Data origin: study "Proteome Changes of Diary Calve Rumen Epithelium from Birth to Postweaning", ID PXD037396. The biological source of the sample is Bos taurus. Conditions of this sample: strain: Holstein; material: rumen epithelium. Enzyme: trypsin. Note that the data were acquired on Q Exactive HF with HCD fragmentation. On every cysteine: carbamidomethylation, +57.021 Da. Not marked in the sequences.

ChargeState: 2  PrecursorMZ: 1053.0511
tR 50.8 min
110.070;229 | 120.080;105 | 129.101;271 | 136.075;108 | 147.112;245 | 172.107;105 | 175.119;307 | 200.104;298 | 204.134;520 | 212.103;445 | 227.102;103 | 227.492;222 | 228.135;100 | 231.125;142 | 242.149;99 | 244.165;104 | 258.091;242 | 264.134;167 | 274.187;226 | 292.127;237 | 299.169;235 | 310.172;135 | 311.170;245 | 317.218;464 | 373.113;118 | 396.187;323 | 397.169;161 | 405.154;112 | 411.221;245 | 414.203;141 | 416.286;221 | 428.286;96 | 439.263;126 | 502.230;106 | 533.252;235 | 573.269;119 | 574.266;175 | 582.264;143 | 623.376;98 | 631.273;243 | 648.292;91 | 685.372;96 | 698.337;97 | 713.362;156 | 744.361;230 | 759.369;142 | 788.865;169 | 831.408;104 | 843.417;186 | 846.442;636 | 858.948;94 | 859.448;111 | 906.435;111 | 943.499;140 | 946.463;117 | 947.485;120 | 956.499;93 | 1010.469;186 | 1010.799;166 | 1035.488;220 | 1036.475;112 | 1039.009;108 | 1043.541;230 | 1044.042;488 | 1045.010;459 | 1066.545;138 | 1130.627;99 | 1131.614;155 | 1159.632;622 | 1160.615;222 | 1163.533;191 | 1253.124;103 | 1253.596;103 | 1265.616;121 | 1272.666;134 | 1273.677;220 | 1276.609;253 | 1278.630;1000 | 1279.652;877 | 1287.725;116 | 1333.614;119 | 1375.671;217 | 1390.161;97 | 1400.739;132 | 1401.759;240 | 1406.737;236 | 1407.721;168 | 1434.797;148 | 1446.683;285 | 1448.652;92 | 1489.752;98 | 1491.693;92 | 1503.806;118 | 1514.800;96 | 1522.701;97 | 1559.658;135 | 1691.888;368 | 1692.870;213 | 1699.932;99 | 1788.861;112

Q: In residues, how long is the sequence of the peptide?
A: It has 18 residues.

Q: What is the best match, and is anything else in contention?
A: QAVDPCFKPEFEQIVLGK [0.90]

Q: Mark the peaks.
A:
- y1, 147.112
- y2, 204.134
- y3, 317.218
- y4, 416.286
- y10, 1159.632
- y11, 1287.725
- y12, 1434.797
- y14, 1691.888
- y14^2, 846.442
- b2, 200.104
- b3, 299.169
- b4, 414.203
- b12, 1448.652
- b13^2, 788.865
- b15, 1788.861
- y1-18, 129.101
- b4-18, 396.187
- b4-17, 397.169
- b13-17, 1559.658
- a2, 172.107
- parent-18^2, 1044.042
- internal PCFK, 533.252
- internal PEFEQ, 631.273
- immonium F, 120.080

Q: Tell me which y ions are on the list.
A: y1, y2, y3, y4, y10, y11, y12 and y14.

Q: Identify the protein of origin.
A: Uridine phosphorylase (UPP1, F1N0Y0), residues 347 to 364.

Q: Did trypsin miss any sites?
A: The peptide contains none.

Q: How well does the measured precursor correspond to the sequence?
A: The m/z calculates to 1053.0404, so the error is +10.1 ppm.